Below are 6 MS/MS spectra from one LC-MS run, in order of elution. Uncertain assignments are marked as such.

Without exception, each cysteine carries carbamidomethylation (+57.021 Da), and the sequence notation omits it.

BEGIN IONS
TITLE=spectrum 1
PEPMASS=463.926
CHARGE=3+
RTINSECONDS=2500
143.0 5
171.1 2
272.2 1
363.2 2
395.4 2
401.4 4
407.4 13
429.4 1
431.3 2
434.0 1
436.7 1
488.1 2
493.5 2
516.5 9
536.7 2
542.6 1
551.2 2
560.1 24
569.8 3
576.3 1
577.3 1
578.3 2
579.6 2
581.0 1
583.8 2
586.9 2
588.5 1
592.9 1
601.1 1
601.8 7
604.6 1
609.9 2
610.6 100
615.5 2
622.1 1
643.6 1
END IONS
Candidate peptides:
- GITSGLRKVDKSE | 95%
Theoretical neutral mass: 1388.7623 Da; Matched intensity: 76%; Backbone bonds with an ion: 6 of 12; Stretches of unproven order: G1-I2, R7-K11, S12-E13
Interpreted peaks: y7^2 431.3 | y8^2 +L 488.1 | y9^2 +G 516.5 | y10^2 +S 560.1 | y11^2 +T 610.6 | b2 +GI 171.1 | b11^2 578.3 | a2 143.0 | b8^2 or y11^3 407.4

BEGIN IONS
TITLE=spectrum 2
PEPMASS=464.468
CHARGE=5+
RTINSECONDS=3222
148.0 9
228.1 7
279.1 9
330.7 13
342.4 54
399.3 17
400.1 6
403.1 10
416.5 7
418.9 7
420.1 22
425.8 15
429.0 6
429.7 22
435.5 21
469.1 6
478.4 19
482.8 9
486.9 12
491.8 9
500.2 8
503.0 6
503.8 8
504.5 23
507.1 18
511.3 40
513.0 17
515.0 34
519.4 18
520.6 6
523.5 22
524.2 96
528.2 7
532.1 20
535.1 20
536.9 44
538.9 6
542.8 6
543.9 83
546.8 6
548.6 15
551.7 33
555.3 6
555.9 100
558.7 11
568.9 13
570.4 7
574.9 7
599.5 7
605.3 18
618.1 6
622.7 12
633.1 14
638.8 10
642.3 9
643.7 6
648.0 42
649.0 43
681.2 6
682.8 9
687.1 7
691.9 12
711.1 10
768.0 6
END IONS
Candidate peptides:
- VQKVRAARDPIEGLKKHIME | 95%
Theoretical neutral mass: 2317.3053 Da; Matched intensity: 11%; Backbone bonds with an ion: 7 of 19; Stretches of unproven order: V1-D9, L14-I18
Interpreted peaks: y1 +E 148.0 | y2 +M 279.1 | y8^2 478.4 | y9^2 +E 542.8 | y10^2 +I 599.5 | y11^2 +P 648.0 | b9^2 513.0 | b11^2 +PI 618.1 | b13^2 +EG 711.1

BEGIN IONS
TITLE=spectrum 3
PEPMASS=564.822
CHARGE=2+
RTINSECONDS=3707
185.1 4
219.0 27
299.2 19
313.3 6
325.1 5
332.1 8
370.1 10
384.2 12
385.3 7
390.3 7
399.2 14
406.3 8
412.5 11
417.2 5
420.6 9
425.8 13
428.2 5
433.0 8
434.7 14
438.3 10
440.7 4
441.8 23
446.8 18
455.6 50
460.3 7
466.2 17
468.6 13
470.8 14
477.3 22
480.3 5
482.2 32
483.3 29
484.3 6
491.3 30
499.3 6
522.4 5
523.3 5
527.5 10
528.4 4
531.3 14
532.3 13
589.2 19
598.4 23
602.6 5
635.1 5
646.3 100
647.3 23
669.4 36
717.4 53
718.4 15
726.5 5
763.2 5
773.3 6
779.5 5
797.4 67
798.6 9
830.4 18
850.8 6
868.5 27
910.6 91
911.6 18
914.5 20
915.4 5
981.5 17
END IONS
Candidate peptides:
- TIGRVAAGAIAE | 99%
Theoretical neutral mass: 1127.6299 Da; Matched intensity: 37%; Backbone bonds with an ion: 8 of 11; Stretches of unproven order: T1-I2, G3-R4, V5-A6
Interpreted peaks: y2 +AE 219.0 | y3 +I 332.1 | y5 +GA 460.3 | y6 +A 531.3 | y10 914.5 | b4 428.2 | b6 +VA 598.4 | b7 +A 669.4 | b8 +G 726.5 | b9 +A 797.4 | b9^2 399.2 | b10 +I 910.6 | b11 +A 981.5 | b11^2 491.3 | b9-H2O 779.5 | a5 499.3 | b9 M+1 798.6 | b10 M+1 911.6 | y10 M+1 915.4

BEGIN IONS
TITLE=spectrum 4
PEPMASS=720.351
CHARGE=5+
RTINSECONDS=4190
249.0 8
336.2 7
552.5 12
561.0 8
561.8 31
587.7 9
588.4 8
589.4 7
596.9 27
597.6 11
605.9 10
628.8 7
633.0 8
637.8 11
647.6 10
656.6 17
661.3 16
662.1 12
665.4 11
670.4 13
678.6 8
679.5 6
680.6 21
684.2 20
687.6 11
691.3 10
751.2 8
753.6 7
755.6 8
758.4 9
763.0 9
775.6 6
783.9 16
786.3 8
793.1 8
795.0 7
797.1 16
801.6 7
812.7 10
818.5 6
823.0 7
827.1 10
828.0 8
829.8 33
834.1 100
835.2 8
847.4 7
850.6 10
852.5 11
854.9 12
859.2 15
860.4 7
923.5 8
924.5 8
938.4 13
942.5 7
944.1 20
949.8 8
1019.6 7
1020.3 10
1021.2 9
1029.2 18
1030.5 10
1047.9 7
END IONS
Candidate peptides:
- EHSIDRASQDAFAISSYKRAQNAQATKAFEQE | 90%
Theoretical neutral mass: 3596.7244 Da; Matched intensity: 14%; Backbone bonds with an ion: 7 of 31; Stretches of unproven order: E1-A11, F12-I14, S15-N22, A23-Q24, K27-A28, F29-E32
Interpreted peaks: y4 552.5 | y6 +KA 751.2 | y7 +T 852.5 | y8 +A 923.5 | y10^2 +AQ 561.8 | y18^2 1029.2 | b11^2 605.9 | b2-H2O 249.0 | b3-H2O 336.2

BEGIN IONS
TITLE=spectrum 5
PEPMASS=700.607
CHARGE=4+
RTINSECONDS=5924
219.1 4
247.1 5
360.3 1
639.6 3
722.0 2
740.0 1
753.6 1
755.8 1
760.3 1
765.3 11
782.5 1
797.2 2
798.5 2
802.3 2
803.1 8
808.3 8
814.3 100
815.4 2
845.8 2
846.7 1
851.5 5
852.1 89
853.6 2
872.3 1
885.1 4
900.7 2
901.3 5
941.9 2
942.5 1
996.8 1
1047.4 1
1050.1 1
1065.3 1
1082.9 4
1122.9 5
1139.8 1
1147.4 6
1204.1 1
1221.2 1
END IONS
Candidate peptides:
- VFLPVDFVTADKFDKDAKVGSATAEE | 90%
Theoretical neutral mass: 2798.4014 Da; Matched intensity: 70%; Backbone bonds with an ion: 4 of 25; Stretches of unproven order: V1-F2, P4-V5, D6-E25
Interpreted peaks: y21^2 1122.9 | y23^3 +PV 814.3 | y24^3 +L 852.1 | b2 +VF 247.1 | b25^3 885.1 | a2 219.1

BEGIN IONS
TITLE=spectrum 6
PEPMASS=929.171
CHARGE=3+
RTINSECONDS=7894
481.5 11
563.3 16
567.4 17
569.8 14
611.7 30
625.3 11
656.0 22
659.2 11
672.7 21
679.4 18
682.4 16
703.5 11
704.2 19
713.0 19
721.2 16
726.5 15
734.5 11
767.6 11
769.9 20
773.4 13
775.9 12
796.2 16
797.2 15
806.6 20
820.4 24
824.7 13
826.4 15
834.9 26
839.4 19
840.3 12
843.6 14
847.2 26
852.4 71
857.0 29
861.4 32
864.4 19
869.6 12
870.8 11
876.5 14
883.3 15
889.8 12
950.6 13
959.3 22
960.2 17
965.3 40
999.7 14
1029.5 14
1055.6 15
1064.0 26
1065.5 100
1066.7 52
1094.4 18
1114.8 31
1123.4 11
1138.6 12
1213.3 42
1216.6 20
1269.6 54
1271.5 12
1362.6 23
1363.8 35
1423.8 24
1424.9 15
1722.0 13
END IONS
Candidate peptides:
- LANTQGASNPPTSALPTVPVPLPSIITE | 60%
Interpreted peaks: y6 659.2 | y8 +PL 869.6 | y10 +PV 1065.5 | y13 +PTV 1362.6 | b15 1423.8 | b18^2 +PTV 861.4 | b20^2 +PV 959.3 | b22^2 +PL 1064.0 | b26^2 1269.6 | b7 or b14^2 656.0 | y10 M+1 1066.7 | b15 M+1 1424.9

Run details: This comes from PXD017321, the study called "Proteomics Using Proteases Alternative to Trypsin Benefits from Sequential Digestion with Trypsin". Derived from Schizosaccharomyces pombe OY26. Sample conditions: strain: oy26; material: whole cell lysate; extract: in-gel digest with GluC. The peptides come from proteins digested with Glu-C. The mass spectrometer used was LTQ Orbitrap Elite, with CID as the fragmentation method. MS2 resolution: low (0.5 m/z tolerance).